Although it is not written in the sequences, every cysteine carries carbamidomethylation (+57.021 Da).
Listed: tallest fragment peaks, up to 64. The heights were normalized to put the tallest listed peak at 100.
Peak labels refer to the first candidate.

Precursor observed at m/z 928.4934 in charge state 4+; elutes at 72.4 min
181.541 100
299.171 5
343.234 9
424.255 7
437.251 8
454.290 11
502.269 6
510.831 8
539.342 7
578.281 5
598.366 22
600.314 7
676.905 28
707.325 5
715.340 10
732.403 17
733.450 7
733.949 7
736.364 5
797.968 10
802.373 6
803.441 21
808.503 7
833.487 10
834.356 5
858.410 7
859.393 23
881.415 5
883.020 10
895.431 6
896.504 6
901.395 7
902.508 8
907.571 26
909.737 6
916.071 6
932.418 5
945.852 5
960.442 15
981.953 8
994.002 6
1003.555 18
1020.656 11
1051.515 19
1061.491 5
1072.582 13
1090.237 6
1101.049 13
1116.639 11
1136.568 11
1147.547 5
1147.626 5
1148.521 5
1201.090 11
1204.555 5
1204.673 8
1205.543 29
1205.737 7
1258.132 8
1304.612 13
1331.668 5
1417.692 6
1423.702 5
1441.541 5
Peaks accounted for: 437.251 [y3] | 600.314 [y4] | 715.340 [y5] | 802.373 [y6] | 859.393 [y7] | 960.442 [y8] | 1061.491 [y9] | 1148.521 [y10] | 1205.543 [y11] | 1304.612 [y12] | 1417.692 [y13] | 598.366 [b5] | 808.503 [b7] | 907.571 [b8] | 454.290 [b8^2] | 1020.656 [b9] | 510.831 [b9^2] | 539.342 [b10^2] | 1205.737 [b11] | 676.905 [b12^2] | 733.450 [b13^2] | 797.968 [b14^2] | 833.487 [b15^2] | 883.020 [b16^2] | 1147.626 [b21^2] | 299.171 [int(IGQ)] | 733.949 [b13^2 iso1]
Best hit: RIQSIPLVIGQFLEAVDQNTAIVGSTTGSN[Deamidated]YYVR
Assignment confidence: confident, 98%
Chemical formula: C165H264N44O53; Calculated monoisotopic mass: 3709.9315 Da; Explained intensity: 44%; Bonds covered: 22 of 33; Source protein: 26S proteasome regulatory subunit 6B (PSMC4, P43686); Protein positions: 81-114; Observed mass: 3709.944 Da

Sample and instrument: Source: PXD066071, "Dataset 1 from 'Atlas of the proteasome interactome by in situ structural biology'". Taxon: Homo sapiens. The sample: treatment: in situ SDA crosslinking with UV; fraction: SEC fraction 5. Proteins were proteolysed with trypsin. Which instrument? Orbitrap Eclipse.